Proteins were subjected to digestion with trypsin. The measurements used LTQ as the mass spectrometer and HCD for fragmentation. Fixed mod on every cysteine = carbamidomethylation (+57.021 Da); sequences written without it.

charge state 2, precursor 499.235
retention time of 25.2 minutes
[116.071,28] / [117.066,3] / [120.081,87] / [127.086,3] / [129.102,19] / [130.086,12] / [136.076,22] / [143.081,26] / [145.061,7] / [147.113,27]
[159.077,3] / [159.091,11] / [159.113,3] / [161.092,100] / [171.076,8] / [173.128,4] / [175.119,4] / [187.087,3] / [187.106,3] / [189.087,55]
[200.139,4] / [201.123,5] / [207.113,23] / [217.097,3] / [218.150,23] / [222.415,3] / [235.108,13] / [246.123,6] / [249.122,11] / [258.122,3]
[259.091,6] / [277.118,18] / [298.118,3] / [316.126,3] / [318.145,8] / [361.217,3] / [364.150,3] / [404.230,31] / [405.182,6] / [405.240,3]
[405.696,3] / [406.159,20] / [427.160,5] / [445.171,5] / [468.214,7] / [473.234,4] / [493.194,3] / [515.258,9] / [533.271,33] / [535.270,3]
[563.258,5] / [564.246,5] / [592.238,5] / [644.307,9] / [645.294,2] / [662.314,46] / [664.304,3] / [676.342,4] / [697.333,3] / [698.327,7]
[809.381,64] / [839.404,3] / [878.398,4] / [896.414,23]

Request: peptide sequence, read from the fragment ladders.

At charge 2+, a precursor m/z of 499.235 gives a neutral mass of 996.455 Da.

The y ions, taken from the C-terminus, build up from water plus a proton (19.018):
y1 147.113: +128.095 = K
y2 218.150: +71.037 = A
y3 404.230: +186.080 = W
y4 533.271: +129.041 = E
y5 662.314: +129.043 = E
y6 809.381: +147.067 = F
y7 896.414: +87.033 = S
Remainder from the last y ion to MH+: 101.05 = T

The peptide matched here is TSFEEWAK; its mass is calculated as 996.455 Da.

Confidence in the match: very strong
Labelled peaks: 147.113 = y1; 218.150 = y2; 404.230 = y3; 533.271 = y4; 662.314 = y5; 809.381 = y6; 896.414 = y7; 189.087 = b2; 129.102 = y1-H2O; 130.086 = y1-NH3; 200.139 = y2-H2O; 201.123 = y2-NH3; 515.258 = y4-H2O; 644.307 = y5-H2O; 878.398 = y7-H2O; 171.076 = b2-H2O; 318.145 = b3-H2O; 161.092 = a2; 207.113 = int(SF-CO); 217.097 = int(SF-H2O); 235.108 = int(SF); 249.122 = int(FE-CO); 258.122 = int(WA); 259.091 = int(EE); 277.118 = int(FE); 298.118 = int(EW-H2O); 316.126 = int(EW); 364.150 = int(SFE); 406.159 = int(FEE); 427.160 = int(EEW-H2O); 445.171 = int(EEW); 493.194 = int(SFEE); 592.238 = int(FEEW); 120.081 = F immonium; 159.091 = W immonium